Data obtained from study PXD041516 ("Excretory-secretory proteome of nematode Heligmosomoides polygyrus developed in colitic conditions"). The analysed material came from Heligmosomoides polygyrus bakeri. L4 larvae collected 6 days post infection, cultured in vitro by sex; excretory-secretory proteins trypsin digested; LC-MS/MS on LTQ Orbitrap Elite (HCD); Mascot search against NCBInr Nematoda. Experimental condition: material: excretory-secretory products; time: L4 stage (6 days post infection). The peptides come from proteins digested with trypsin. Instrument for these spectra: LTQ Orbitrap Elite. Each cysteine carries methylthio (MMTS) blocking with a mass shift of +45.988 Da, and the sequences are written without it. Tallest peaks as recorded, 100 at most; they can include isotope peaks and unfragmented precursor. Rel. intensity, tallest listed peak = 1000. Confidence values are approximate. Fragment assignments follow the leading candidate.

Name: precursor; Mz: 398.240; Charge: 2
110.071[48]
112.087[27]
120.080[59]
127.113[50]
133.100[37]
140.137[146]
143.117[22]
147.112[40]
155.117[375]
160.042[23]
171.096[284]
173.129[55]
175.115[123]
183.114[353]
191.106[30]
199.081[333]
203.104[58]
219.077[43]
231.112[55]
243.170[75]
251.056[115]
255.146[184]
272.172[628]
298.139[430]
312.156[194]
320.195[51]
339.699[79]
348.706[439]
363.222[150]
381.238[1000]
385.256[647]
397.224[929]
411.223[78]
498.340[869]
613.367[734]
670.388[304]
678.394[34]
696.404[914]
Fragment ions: 112.087 (immonium R-NH3), 155.117 (a2), 183.114 (b2), 255.146 (y2-NH3), 272.172 (y2), 298.139 (b3), 385.256 (y3), 411.223 (b4), 498.340 (y4), 613.367 (y5), 670.388 (y6)
Proposed sequence: [Delta:H(2)C(2)]-VGDLLPR (speculative, 30%)
Observed mass: 794.465 Da